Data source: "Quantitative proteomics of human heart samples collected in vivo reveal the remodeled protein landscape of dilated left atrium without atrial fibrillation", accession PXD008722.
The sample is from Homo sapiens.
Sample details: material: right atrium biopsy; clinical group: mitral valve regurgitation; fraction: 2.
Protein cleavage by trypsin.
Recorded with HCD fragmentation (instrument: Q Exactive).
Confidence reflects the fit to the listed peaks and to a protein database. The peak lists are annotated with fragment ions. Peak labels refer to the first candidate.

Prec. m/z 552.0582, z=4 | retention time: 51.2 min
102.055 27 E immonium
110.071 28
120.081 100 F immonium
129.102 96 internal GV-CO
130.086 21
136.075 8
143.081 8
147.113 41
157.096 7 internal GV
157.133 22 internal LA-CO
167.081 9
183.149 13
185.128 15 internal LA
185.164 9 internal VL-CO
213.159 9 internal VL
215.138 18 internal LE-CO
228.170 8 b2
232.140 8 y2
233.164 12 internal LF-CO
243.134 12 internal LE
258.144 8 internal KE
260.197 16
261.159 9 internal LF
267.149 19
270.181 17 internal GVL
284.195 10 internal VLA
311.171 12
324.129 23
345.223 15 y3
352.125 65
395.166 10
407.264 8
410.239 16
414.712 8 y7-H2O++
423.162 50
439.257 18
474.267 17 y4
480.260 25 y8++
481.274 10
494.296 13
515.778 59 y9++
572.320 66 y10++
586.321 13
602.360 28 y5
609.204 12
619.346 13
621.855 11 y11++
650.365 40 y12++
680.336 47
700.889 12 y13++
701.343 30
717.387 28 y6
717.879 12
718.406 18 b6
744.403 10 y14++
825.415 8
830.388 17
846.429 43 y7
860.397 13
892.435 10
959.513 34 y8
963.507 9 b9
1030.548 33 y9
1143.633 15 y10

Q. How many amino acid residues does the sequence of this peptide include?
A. It contains 20 residues.

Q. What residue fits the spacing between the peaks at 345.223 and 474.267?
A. Subtraction gives 129.044, which matches the residue mass of glutamate (E) (129.043).

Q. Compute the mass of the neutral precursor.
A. Subtract 1.00728 from the m/z and multiply the result by 4: 2204.204 Da.

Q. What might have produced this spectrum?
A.
1) VKLFTESTGVLALEDKELGR	almost certain, 99%

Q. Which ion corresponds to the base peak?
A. Identity of m/z 120.081: F immonium - the immonium ion of phenylalanine.

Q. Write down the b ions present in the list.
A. b2, b6 and b9.

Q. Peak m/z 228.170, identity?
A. The ion b2 gives the peak at m/z 228.170; it corresponds to the first 2 residues (VK), charge 1+.

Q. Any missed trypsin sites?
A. After K2 and K16; 2 in total.